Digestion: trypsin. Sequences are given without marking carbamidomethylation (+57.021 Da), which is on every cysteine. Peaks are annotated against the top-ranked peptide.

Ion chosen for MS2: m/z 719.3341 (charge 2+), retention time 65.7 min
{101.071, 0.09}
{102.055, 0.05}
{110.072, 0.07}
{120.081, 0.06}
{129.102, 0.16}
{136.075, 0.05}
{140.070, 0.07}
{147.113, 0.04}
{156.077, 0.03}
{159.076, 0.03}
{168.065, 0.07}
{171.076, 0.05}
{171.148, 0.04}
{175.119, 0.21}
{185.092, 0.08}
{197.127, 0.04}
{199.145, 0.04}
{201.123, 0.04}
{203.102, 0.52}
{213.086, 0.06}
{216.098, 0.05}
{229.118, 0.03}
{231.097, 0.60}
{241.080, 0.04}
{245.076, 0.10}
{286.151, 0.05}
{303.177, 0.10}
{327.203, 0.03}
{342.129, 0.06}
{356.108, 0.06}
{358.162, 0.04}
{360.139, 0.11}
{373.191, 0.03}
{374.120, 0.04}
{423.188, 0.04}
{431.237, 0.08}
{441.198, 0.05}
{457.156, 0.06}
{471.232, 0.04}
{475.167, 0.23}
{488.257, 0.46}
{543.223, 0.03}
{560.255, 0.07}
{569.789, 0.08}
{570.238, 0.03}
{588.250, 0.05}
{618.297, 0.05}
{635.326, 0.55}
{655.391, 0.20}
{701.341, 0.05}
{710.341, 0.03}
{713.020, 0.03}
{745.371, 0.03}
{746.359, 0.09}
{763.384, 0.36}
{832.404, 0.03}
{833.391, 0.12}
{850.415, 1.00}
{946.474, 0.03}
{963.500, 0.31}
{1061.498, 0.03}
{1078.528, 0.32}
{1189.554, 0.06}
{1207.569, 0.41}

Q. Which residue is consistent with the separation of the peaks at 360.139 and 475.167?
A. The residue matching the gap of 115.028 is aspartate (D), residue mass 115.027.

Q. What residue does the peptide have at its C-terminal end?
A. Arginine, i.e. R.

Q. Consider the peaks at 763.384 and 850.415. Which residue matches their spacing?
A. Here the gap is 87.031, a match for serine (S) with its residue mass of 87.032.

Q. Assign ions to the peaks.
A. 101.071 immonium Q; 102.055 immonium E; 120.081 immonium F; 175.119 y1; 201.123 LS internal; 203.102 a2; 213.086 b2-H2O; 216.098 SQ internal; 229.118 DL internal; 231.097 b2; 245.076 ED internal; 286.151 y2-NH3; 303.177 y2; 342.129 b3-H2O; 356.108 EED-H2O internal; 358.162 EDL internal; 360.139 b3; 374.120 EED internal; 431.237 y3; 457.156 b4-H2O; 471.232 y4-NH3; 475.167 b4; 488.257 y4; 560.255 a5; 570.238 b5-H2O; 588.250 b5; 618.297 y5-NH3; 635.326 y5; 746.359 y6-NH3; 763.384 y6; 832.404 y7-H2O; 833.391 y7-NH3; 850.415 y7; 946.474 y8-NH3; 963.500 y8; 1061.498 y9-NH3; 1078.528 y9; 1189.554 y10-H2O; 1207.569 y10

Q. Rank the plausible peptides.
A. TEEDLSQFGQQR (confidence 99%)

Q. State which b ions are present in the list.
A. b2, b3, b4 and b5.

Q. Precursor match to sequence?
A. We calculate m/z 719.3339, so the error is +0.3 ppm.